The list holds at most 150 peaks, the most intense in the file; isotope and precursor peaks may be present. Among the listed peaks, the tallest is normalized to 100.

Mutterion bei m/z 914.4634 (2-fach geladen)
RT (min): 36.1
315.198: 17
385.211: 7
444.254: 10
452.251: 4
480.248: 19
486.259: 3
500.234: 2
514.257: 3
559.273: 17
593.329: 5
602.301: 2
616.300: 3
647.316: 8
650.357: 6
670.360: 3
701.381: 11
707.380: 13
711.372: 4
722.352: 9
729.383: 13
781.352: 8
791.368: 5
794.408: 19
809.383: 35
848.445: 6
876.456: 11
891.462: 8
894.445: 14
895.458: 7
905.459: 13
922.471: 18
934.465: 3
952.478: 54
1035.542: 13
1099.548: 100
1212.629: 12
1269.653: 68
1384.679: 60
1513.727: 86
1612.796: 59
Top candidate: SKVEDGIFGTSGGIGFT[+27.9949]K
Confidence: good
Elemental formula: C81H126N20O28; Calculated monoisotopic mass: 1826.9050 Da; Error: +3.9 ppm; Intensity explained: 76%; Cleavages seen: 12 of 17; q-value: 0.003; Order not fixed by the main ion series: S1-K2, G9-T10, G15-K18
Fragment assignments: y11 (1099.55); y15 (1513.73); y13 (1269.65); y14 (1384.68); y16 (1612.80); y10 (952.48); y4 (480.25); y8 (794.41); b5 (559.27); parent-H2O++ (905.46); b7 (729.38); y7 (707.38); y12 (1212.63); b8 (876.46); b4 (444.25); y6 (650.36); y5 (593.33); b7-H2O (711.37); y10-H2O (934.47); b6 (616.30)

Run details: Sample from Arabidopsis thaliana. Sample conditions: strain: Col-0; time: 2.5 weeks growth; medium: soil, 16 hour photoperiod. The digest was prepared with trypsin. Recorded on Q Exactive.